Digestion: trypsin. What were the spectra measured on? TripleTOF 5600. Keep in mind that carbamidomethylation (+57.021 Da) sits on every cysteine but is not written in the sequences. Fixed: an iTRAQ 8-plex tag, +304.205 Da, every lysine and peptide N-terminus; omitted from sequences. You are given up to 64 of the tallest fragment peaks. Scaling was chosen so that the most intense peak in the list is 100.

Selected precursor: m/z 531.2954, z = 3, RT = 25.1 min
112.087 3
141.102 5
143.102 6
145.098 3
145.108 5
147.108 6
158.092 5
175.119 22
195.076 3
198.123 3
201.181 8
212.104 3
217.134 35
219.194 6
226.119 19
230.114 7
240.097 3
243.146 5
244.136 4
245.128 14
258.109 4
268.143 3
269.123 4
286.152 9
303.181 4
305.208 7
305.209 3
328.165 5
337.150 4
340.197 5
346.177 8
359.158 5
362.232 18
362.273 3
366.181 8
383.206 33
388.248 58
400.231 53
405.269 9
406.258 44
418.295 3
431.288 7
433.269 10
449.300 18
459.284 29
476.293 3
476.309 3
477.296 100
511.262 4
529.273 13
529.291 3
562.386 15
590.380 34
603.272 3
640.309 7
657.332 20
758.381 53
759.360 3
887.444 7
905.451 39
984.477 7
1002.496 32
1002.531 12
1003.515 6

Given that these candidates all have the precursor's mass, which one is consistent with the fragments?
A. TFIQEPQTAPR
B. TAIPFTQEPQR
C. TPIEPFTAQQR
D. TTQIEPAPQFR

The answer is TAIPFTQEPQR, option B. Ion types: b and y; matched: 2 for A, 11 for B, 3 for C and 2 for D.

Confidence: 99%
Identified fragments:
112.087 immonium R-NH3
158.092 y1-NH3
175.119 y1
198.123 int PQ-CO
212.104 int TQ-H2O
217.134 int PF-CO
226.119 int PQ
230.114 int TQ
240.097 int QE-H2O
245.128 int PF
258.109 int QE
286.152 y2-NH3
303.181 y2
328.165 int PFT-H2O
346.177 int PFT
359.158 int TQE
383.206 y3-NH3
400.231 y3
406.258 b1
449.300 a2
459.284 b2-H2O
477.296 b2
511.262 y4-H2O
529.273 y4
562.386 a3
590.380 b3
640.309 y5-NH3
657.332 y5
758.381 y6
887.444 y7-H2O
905.451 y7
984.477 y8-H2O
1002.496 y8